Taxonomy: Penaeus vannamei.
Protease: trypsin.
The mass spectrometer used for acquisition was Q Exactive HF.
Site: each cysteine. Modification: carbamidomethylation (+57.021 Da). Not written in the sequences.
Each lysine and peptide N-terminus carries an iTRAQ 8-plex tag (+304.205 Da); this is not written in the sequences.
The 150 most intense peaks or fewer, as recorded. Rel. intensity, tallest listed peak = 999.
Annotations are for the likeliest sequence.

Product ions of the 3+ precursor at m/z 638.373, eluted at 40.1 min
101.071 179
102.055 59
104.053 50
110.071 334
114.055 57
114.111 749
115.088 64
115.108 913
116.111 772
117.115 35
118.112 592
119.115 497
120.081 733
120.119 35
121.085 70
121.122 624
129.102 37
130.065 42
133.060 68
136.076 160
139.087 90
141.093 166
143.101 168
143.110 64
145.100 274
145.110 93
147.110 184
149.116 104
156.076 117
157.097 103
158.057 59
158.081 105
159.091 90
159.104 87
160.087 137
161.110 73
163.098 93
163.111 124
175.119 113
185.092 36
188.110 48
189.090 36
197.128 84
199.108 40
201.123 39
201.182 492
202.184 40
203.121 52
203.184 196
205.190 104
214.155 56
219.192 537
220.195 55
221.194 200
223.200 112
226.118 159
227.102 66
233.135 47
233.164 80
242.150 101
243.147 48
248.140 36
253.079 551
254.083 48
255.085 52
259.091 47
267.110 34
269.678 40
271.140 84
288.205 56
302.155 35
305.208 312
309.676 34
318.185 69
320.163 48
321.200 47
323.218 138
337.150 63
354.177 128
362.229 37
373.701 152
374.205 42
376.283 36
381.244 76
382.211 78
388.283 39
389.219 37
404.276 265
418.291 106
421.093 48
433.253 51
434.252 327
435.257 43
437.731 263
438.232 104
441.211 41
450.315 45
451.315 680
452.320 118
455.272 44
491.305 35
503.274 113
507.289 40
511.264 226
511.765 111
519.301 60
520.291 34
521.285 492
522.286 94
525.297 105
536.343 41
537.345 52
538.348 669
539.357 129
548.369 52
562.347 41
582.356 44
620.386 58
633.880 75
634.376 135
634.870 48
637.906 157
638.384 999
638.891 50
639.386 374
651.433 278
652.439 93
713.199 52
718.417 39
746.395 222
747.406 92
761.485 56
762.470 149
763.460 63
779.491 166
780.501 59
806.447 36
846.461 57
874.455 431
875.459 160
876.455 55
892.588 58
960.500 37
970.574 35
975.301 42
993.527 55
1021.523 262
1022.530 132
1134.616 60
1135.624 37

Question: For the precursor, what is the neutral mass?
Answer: 1912.097 Da; that is (m/z − 1.00728) times 3.

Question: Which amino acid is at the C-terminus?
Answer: K (lysine).

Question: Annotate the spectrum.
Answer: immonium Q at 101.071 | immonium E at 102.055 | reporter at 114.111 | reporter at 115.108 | reporter at 116.111 | reporter at 117.115 | reporter at 118.112 | reporter at 119.115 | reporter at 120.119 | reporter at 121.122 | y2++ at 269.678 | internal-PQQ at 354.177 | y4-H2O++ at 381.244 | internal-QFI at 389.219 | b1+ at 434.252 | b1+ 13C at 435.257 | internal-SPQQ at 441.211 | y1+ at 451.315 | y1+ 13C at 452.320 | b2-H2O+ at 503.274 | b2+ at 521.285 | b2+ 13C at 522.286 | y2+ at 538.348 | y2+ 13C at 539.357 | y3+ at 651.433 | y3+ 13C at 652.439 | b4+ at 746.395 | y4-H2O+ at 761.485 | y4-NH3+ at 762.470 | y4+ at 779.491 | y4+ 13C at 780.501 | a5+ at 846.461 | b5+ at 874.455 | b5+ 13C at 875.459 | b5+ 13C2 at 876.455 | a6+ at 993.527 | b6+ at 1021.523 | b6+ 13C at 1022.530 | b7+ at 1134.616 | b7+ 13C at 1135.624

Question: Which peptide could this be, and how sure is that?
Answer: ESPQQFIQISK (99%)

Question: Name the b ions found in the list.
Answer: b1, b2, b4, b5, b6 and b7.

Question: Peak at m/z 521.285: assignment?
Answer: The annotation at m/z 521.285 is b2+, which stands for the first 2 residues (ES), charge 1+.